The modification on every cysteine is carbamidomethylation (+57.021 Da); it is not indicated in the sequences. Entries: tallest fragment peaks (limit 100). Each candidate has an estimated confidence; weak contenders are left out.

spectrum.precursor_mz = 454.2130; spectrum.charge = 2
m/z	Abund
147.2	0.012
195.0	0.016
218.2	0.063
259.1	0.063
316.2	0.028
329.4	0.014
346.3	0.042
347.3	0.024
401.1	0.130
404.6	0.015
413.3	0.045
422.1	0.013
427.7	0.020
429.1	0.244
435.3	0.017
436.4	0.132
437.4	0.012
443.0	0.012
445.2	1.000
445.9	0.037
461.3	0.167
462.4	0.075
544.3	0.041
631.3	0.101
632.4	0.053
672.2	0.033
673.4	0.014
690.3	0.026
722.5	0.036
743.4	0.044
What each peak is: y2 +AK at 218.2 | y3 +Q at 346.3 | y4 +D at 461.3 | y6 +GI at 631.3 | b6 at 690.3 | b2-18 at 259.1 | b5-18 at 544.3 | b6-18 at 672.2 | b7-18 at 743.4 | precursor-18^2 at 445.2 | y6 M+1 at 632.4
Best candidate: Q[Deamidated]M[Oxidation]GIDQAK
Probability correct: 85%
Competing matches: QM[Oxidation]GIDQ[Deamidated]AK (confidence 15%)
The site of the modification is ambiguous.
PTMs: deamidation on Q1 and oxidation on M2 | Molecular formula: C36H62N10O15S | Calculated mass: 906.4117 Da | Precursor error: -0.3 ppm | Bonds covered: 4 of 7

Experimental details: Source species: Verticillium longisporum. Experimental condition: strain: Vl43; material: culture supernatant (exoproteome); medium: simulated xylem medium; time: 4 days in test medium after 4 days pre-culture. Peptides were produced with trypsin as the protease. Instrument used: LTQ Orbitrap Velos. Fragmentation used: CID. Fragment tolerance: 0.5 m/z.